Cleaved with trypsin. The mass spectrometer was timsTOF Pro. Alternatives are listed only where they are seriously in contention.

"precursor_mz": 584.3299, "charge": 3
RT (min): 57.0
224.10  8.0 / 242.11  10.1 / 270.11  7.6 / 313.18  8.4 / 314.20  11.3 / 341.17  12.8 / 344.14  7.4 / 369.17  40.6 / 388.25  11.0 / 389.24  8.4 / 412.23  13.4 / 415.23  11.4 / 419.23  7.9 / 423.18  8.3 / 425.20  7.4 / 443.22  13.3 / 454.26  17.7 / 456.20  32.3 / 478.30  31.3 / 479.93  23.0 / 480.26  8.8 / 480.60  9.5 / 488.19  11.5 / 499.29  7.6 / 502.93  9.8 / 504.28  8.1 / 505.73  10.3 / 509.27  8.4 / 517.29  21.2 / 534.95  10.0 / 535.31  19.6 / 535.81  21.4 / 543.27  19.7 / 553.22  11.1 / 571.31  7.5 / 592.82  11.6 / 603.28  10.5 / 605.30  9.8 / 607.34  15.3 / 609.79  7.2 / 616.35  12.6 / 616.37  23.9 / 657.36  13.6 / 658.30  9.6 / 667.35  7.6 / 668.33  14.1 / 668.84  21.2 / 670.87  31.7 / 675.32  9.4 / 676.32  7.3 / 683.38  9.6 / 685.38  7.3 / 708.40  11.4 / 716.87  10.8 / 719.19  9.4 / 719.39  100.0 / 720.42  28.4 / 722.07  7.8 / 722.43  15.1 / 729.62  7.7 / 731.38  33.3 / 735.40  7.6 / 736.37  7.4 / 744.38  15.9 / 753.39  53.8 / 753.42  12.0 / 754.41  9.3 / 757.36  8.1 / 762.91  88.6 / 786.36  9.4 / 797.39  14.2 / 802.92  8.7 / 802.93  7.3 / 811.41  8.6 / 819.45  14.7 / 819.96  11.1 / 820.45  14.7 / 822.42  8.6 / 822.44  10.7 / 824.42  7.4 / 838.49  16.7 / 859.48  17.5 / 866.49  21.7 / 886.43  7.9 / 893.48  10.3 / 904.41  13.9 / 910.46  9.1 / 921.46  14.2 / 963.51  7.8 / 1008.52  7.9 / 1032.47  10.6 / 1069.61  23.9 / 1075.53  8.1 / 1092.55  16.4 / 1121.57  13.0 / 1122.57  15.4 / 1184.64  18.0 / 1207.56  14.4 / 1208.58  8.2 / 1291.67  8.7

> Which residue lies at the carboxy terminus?
Residue: lysine (K).

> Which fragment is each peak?
SPG internal	242.11
b3	314.20
PGVD internal	369.17
y4	388.25
DPLK internal	454.26
y14+++	479.93
y5-H2O	499.29
y5	517.29
y10++	535.31
y10++ isotope	535.81
y11++	592.82
y6	616.37
y13++	670.87
y14++	719.39
y7	731.38
y15++	762.91
b16++	802.93
y16++	819.45
y8	859.48
y10	1069.61
y11	1184.64

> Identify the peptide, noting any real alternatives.
ILSPGVDPLKDVEALGK (very strong)